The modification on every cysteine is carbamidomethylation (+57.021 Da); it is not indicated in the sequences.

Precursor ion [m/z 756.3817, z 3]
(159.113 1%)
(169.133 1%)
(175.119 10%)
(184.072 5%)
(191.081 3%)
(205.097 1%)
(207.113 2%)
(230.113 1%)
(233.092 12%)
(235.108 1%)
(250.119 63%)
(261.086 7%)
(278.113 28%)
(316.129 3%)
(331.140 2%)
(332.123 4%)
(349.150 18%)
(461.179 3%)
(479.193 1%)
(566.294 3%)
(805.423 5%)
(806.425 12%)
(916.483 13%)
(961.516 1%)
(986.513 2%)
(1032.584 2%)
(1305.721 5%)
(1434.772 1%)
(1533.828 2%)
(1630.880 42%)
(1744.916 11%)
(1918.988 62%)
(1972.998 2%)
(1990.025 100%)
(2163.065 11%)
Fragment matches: 1990.025 (y17), 250.119 (a2), 1918.988 (y16), 1630.880 (y13), 278.113 (b2), 349.150 (b3), 916.483 (y15^2+), 1744.916 (y14), 175.119 (y1), 261.086 (b2-NH3), 1305.721 (y10), 332.123 (b3-NH3), 566.294 (y4), 331.140 (b3-H2O), 207.113 (int. YA-CO), 986.513 (y17-H2O^2+), 1533.828 (y12), 1972.998 (y17-NH3), 1434.772 (y11), 235.108 (int. YA)
Top candidate: NYASSNPVEIEVLREVYER
Confidence: almost certain, 99%
Mods: none
Theoretical neutral mass: 2266.1230 Da
Matched intensity: 86%
Backbone bonds with an ion: 10 of 18
Source protein: Putative aspartokinase (NVIE_021110, A0A060HLL3)
Protein positions: 67-85
Stretches of unproven order: N1-Y2, I10-E15, V16-E18

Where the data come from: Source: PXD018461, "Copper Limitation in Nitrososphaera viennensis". The biological material was derived from Nitrososphaera viennensis EN76. The study examines how the soil ammonia-oxidizing archaeon Nitrososphaera viennensis responds to copper limitation induced by the chelator TETA. Transcriptomics compared copper-limited and copper-replete cultures. Proteomics covered only two copper-limited cultures harvested on day 13, with no control proteomes. Experimental condition: strain: EN76; material: cells; treatment: copper limitation (TETA chelator); time: 13 days; extract: TRIzol protein extract. Proteolytic enzyme: trypsin. The experiment used Q Exactive Plus as its mass spectrometer. The software merged each recognised isotope cluster into one peak at charge 1.